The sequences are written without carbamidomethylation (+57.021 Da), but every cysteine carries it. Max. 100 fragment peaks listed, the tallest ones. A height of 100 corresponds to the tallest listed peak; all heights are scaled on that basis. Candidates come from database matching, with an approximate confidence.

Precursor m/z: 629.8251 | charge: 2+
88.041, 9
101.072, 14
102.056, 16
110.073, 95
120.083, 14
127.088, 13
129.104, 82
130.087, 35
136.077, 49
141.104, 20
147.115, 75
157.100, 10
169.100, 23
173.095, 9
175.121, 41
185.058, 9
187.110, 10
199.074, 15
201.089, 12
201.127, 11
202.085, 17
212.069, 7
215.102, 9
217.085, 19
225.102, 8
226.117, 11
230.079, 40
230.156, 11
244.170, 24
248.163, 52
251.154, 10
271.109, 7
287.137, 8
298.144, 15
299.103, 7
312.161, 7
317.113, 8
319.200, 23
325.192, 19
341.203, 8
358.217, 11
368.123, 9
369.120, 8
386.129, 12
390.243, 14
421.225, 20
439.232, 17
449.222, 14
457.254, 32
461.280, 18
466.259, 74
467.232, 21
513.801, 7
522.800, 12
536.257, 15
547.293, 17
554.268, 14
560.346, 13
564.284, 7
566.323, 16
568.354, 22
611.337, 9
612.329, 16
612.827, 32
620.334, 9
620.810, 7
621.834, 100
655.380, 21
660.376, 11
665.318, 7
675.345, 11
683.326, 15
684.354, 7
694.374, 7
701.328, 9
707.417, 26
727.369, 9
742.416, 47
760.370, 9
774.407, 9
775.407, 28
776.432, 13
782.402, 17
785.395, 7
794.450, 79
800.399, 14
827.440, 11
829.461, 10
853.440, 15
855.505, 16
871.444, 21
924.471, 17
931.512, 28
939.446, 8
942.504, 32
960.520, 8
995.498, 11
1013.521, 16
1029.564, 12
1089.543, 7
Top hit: DNSSLSSPLNPK
ID confidence: 0.99
Runners-up: none close
Modifications: none | Formula: C52H87N15O21 | Precursor error: +12.3 ppm | Share of listed intensity explained: 23% | Bond coverage: 9 of 11 | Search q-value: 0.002 | Protein: Tyrosine-protein kinase BAZ1B (BAZ1B, Q9UIG0) | Termini: one end was not made by the enzyme | Order not shown by the fragments: D1-N2, P8-L9
Marked peaks: 147.115: y1; 244.170: y2; 358.217: y3; 568.354: y5; 655.380: y6; 742.416: y7; 855.505: y8; 1029.564: y10; 230.079: b2; 317.113: b3; 129.104: y1-H2O; 130.087: y1-NH3; 212.069: b2-H2O; 299.103: b3-H2O; 386.129: b4-H2O; 88.041: a1; 202.085: a2; 620.810: parent-H2O²⁺

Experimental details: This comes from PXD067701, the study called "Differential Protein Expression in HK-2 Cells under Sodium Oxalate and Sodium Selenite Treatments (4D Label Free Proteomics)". This one is from Homo sapiens. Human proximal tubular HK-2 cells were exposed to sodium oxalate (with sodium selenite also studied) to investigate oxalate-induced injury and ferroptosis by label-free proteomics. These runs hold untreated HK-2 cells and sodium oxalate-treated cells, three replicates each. Sample details: strain: HK-2; material: cells. Digest: trypsin. Peptides were fragmented with HCD and the spectra were recorded on Q Exactive.